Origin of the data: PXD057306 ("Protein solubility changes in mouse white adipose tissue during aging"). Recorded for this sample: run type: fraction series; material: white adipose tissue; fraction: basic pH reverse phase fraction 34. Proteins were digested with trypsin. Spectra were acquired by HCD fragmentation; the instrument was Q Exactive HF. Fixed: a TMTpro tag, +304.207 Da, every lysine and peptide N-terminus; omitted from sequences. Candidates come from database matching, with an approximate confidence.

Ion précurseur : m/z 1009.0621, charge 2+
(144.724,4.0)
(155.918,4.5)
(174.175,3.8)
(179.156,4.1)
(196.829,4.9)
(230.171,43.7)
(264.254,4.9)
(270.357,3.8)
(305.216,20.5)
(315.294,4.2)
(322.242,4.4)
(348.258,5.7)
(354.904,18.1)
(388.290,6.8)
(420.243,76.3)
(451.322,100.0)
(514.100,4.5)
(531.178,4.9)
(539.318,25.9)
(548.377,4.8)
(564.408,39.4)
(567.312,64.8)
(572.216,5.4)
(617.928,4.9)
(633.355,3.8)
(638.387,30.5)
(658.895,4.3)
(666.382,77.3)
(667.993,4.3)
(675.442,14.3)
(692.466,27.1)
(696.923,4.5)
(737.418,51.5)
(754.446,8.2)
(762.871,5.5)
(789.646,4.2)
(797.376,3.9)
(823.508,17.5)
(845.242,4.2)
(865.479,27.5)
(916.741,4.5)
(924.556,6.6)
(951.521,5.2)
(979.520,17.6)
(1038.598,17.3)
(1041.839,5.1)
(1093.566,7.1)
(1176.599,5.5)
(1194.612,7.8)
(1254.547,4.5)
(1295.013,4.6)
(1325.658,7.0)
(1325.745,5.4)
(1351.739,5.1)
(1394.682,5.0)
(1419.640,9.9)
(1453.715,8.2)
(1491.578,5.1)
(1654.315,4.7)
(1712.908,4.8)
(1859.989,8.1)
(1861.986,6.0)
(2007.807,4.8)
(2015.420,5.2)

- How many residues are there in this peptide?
  The peptide has 12 residues.

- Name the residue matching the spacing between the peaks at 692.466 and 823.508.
  The spacing comes out at 131.042. That corresponds to methionine (M), residue mass 131.040.

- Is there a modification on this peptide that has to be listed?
  No.

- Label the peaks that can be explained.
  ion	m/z
y1 +K	451.32
y2 +I	564.41
y3 +Q	692.47
y4 +M	823.51
y5 +T	924.56
y6 +N	1038.60
y9 +AQN	1351.74
b1 +D	420.24
b2 +F	567.31
b3 +V	666.38
b4 +A	737.42
b5 +Q	865.48
b6 +N	979.52
b7 +N	1093.57
b8 +T	1194.61
b9 +M	1325.66
b10 +Q	1453.72
y3-NH3	675.44
b8-H2O	1176.60
a2	539.32
a3	638.39
a6	951.52
whole tag	305.22

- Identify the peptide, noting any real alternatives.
  DFVAQNNTMQIK
Confidence in the match: 99%

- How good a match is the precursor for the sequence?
  +6.8 ppm, based on a calculated m/z of 1009.0552.

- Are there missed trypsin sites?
  Count: 0.

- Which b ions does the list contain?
  b1, b2, b3, b4, b5, b6, b7, b8, b9 and b10.

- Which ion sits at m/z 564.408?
  Peak at m/z 564.408, assigned y2: the last 2 residues (IK), charge 1+.